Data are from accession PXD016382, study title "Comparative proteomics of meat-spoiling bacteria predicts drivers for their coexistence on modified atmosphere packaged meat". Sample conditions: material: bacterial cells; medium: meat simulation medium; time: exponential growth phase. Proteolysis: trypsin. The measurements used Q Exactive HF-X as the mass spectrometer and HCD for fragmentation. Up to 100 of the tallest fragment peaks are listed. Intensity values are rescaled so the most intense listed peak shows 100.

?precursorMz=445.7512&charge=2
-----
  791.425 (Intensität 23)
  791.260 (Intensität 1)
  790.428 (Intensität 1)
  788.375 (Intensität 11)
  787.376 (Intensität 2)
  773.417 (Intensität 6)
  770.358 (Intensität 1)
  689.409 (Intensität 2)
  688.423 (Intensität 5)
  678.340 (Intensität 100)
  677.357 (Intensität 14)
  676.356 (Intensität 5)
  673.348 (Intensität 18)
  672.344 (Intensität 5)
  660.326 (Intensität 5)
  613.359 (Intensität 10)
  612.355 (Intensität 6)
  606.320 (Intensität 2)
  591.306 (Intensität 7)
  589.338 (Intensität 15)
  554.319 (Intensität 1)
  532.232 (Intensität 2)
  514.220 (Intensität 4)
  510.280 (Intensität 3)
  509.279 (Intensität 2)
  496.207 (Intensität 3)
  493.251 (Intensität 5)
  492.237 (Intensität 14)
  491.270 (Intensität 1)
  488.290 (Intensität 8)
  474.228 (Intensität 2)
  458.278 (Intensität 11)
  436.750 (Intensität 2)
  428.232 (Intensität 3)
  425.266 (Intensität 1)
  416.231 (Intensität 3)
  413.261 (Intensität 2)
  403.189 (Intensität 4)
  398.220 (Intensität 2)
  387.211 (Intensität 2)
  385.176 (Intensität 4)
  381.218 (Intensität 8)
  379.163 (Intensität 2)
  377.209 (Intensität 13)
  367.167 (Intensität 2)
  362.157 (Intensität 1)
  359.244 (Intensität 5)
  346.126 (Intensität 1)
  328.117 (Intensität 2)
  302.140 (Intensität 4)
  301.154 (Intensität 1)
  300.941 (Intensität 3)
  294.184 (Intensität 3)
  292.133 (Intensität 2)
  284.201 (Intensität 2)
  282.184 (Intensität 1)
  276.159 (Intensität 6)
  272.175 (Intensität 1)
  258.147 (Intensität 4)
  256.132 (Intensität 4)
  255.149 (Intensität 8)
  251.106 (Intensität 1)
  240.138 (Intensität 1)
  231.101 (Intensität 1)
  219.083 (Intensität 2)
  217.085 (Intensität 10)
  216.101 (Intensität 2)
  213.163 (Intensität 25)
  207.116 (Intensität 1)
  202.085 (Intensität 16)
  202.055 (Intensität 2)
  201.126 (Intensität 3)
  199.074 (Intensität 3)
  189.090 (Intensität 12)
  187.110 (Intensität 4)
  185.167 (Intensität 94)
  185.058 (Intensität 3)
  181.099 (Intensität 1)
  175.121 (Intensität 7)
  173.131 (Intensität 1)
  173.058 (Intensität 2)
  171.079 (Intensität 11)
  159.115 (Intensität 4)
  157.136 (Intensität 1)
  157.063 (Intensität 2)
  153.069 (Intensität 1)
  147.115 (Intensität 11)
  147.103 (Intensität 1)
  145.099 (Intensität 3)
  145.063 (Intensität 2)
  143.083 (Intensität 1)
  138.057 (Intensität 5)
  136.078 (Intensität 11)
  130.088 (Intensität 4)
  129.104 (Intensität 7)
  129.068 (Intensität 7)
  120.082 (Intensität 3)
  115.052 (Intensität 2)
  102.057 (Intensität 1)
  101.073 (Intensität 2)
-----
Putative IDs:
* VLSVDTEK: 0.99
Mods: none | Elemental formula: C38H67N9O15 | Bond coverage: 7 of 7 | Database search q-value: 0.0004 | Observed mass: 889.488 Da | Stretches of unproven order: none
Ion assignments: immonium E 102.057 | y1-H2O 129.104 | y1-NH3 130.088 | y1 147.115 | internal-SV-CO 159.115 | internal-LS-CO 173.131 | a2 185.167 | internal-SV 187.110 | internal-DT-CO 189.090 | internal-DT-H2O 199.074 | internal-LS 201.126 | b2 213.163 | internal-DT 217.085 | internal-TE 231.101 | y2-H2O 258.147 | y2 276.159 | b3-H2O 282.184 | internal-SVD 302.140 | y3 377.209 | y7-H2O^2 387.211 | internal-SVDT 403.189 | precursor-H2O^2 436.750 | y4-H2O 474.228 | y4 492.237 | y5 591.306 | y6-H2O 660.326 | y6 678.340 | y7-H2O 773.417 | y7 791.425